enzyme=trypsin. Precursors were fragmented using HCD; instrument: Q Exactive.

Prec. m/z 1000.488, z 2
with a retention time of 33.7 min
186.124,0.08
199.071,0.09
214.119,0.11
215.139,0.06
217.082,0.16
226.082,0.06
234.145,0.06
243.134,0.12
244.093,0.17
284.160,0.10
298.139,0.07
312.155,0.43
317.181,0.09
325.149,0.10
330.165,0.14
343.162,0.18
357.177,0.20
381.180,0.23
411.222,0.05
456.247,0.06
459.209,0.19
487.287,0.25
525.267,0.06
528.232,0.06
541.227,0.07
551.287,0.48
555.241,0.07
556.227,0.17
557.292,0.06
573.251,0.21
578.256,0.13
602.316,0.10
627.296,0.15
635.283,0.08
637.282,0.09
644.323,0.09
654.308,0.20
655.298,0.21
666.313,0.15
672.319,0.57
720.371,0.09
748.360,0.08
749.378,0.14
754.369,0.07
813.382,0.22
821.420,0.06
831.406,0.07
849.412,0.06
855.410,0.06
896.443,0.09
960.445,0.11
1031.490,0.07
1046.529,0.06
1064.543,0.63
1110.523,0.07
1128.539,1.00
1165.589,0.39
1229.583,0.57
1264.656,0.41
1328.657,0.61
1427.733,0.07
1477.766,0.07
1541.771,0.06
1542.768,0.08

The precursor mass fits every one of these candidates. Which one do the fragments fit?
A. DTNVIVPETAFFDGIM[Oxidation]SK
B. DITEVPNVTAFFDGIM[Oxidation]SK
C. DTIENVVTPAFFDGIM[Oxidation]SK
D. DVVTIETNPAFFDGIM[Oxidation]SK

Option C: DTIENVVTPAFFDGIM[Oxidation]SK.

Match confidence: 99%
What each peak is:
  234.145 y_2
  381.180 y_3
  551.287 y_5
  666.313 y_6
  813.382 y_7
  960.445 y_8
  1031.490 y_9
  1128.539 y_10
  1229.583 y_11
  1328.657 y_12
  1427.733 y_13
  1541.771 y_14
  217.082 b_2
  330.165 b_3
  459.209 b_4
  573.251 b_5
  672.319 b_6
  317.181 y_3-CH4SO
  487.287 y_5-CH4SO
  602.316 y_6-CH4SO
  749.378 y_7-CH4SO
  1064.543 y_10-CH4SO
  1110.523 y_10-H2O
  1165.589 y_11-CH4SO
  1264.656 y_12-CH4SO
  1477.766 y_14-CH4SO
  199.071 b_2-H2O
  312.155 b_3-H2O
  555.241 b_5-H2O
  556.227 b_5-NH3
  654.308 b_6-H2O
  655.298 b_6-NH3
  754.369 b_7-NH3
  855.410 b_8-NH3
  644.323 a_6
  186.124 internal NV-CO
  214.119 internal NV
  215.139 internal TI
  226.082 internal EN-H2O
  243.134 internal IE
  244.093 internal EN
  325.149 internal ENV-H2O
  343.162 internal ENV
  357.177 internal IEN
  456.247 internal IENV
  635.283 internal PAFFDG
  1542.768 y_14 isotope